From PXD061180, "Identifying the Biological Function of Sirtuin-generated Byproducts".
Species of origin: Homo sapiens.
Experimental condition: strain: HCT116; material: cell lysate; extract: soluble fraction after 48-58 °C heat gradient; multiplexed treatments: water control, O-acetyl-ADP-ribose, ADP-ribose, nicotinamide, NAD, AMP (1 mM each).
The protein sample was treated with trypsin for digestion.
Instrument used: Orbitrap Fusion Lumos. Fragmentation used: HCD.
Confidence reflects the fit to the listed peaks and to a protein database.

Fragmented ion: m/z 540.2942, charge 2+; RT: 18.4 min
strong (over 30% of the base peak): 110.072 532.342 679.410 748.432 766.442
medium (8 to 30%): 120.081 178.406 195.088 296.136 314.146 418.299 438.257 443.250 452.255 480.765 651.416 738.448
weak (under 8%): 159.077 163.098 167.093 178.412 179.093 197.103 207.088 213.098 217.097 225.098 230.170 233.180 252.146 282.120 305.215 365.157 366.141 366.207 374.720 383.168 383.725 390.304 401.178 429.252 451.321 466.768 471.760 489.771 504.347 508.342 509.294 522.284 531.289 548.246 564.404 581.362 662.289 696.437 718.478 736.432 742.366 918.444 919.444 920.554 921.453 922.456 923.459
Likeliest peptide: [TMTpro]-LNFSHGT
Confidence: almost certain
Chemical formula: C42[13C]7H75N11[15N]2O14
Monoisotopic mass: 1078.5732 Da
Intensity explained: 82%
Bonds covered: 6 of 6
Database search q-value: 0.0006
Neutral mass: 1078.574 Da
Cleavage: one end was not made by the enzyme
What each peak is: y3 (314.146) | y4 (401.178) | y5 (548.246) | y6 (662.289) | b1 (418.299) | b2 (532.342) | b3 (679.410) | b4 (766.442) | b5^2 (452.255) | b6^2 (480.765) | y2-18 (159.077) | y3-18 (296.136) | y4-18 (383.168) | b4-18 (748.432) | b5-18^2 (443.250) | b6-18^2 (471.760) | a1 (390.304) | a2 (504.347) | a3 (651.416) | a4 (738.448) | precursor-18^2 (531.289) | int. HG-28 (167.093) | int. HG (195.088) | int. SH-28 (197.103) | int. SH-18 (207.088) | int. SH (225.098) | int. SHG (282.120) | immonium H (110.072) | immonium F (120.081) | whole tag (305.215)